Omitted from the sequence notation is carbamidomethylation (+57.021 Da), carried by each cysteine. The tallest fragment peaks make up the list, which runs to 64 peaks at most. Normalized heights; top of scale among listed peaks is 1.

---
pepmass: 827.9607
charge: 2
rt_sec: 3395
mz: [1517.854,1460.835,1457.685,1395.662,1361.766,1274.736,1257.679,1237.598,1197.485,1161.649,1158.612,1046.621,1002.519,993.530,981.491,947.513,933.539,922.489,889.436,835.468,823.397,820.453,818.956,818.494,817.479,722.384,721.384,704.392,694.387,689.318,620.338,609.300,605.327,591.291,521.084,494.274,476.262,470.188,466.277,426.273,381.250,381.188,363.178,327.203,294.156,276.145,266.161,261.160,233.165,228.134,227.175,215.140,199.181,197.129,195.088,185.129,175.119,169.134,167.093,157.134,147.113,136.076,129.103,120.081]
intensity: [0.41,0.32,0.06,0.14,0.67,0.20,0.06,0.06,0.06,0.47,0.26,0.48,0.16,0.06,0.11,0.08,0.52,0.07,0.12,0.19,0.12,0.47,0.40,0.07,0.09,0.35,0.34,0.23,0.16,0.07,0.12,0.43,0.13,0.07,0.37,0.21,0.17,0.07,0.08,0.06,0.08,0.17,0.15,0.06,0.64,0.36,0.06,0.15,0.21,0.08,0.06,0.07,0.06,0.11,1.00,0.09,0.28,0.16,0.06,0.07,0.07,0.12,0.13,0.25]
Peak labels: {"167.09": "a2", "175.12": "y1", "195.09": "b2", "199.18": "II-CO internal", "227.18": "II internal", "266.16": "a3", "276.15": "b3-H2O", "294.16": "b3", "363.18": "b4-H2O", "381.19": "b4", "466.28": "a5", "476.26": "b5-H2O", "494.27": "b5", "591.29": "b6-H2O", "609.30": "b6", "620.34": "y6", "694.39": "a7", "721.38": "y7", "722.38": "b7", "818.96": "parent-H2O++", "820.45": "y8", "835.47": "b8", "933.54": "y9", "1046.62": "y10", "1161.65": "y11", "1274.74": "y12", "1361.77": "y13", "1460.84": "y14", "1517.85": "y15"}
Peptide matches:
1. HGVSLDIIVTSTGLSR - 99%
Modified residues: none
Formula: C71H123N21O24
Monoisotopic mass: 1653.9050 Da
Error: +1.1 ppm
Share of listed intensity explained: 68%
Bonds covered: 11 of 15
Observed mass: 1653.907 Da

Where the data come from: The biological material was derived from Photorhabdus laumondii. The proteins were cleaved with trypsin. Acquisition was done on Q Exactive.